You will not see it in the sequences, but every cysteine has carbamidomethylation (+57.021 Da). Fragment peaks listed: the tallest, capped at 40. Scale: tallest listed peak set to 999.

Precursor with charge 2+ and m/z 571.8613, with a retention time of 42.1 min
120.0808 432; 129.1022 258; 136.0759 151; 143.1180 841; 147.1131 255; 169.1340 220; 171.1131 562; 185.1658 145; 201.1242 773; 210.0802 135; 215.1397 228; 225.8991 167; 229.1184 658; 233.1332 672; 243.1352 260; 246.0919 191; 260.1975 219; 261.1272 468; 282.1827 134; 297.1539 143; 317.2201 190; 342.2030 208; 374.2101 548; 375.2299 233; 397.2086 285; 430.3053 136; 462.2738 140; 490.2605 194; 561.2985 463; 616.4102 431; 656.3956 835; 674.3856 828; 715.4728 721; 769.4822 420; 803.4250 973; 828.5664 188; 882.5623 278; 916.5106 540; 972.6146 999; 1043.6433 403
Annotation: y(1) +K at 147.1131, y(2) +L at 260.1975, y(3) +G at 317.2201, y(4) +L at 430.3053, y(6) +SV at 616.4102, y(7) +V at 715.4728, y(8) +I at 828.5664, y(10) +GS at 972.6146, y(11) +A at 1043.6433, b(2) +VA at 171.1131, y(1)-H2O at 129.1022, b(4)-H2O at 297.1539, a(2) at 143.1180
Ranking:
  VAGSIVSVLGLK (0.99)
Modifications: none
Chemical formula: C52H95N13O15
Monoisotopic mass: 1141.7071 Da
Precursor error: +0.9 ppm
Matched intensity: 34%
Backbone bonds with an ion: 9 of 11
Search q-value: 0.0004
Observed mass: 1141.708 Da
Residues the ladder does not order: G3-S4, S7-V8

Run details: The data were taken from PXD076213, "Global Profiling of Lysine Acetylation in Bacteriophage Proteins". enzyme=trypsin. The instrument in this experiment was Q Exactive HF; ions were fragmented by HCD.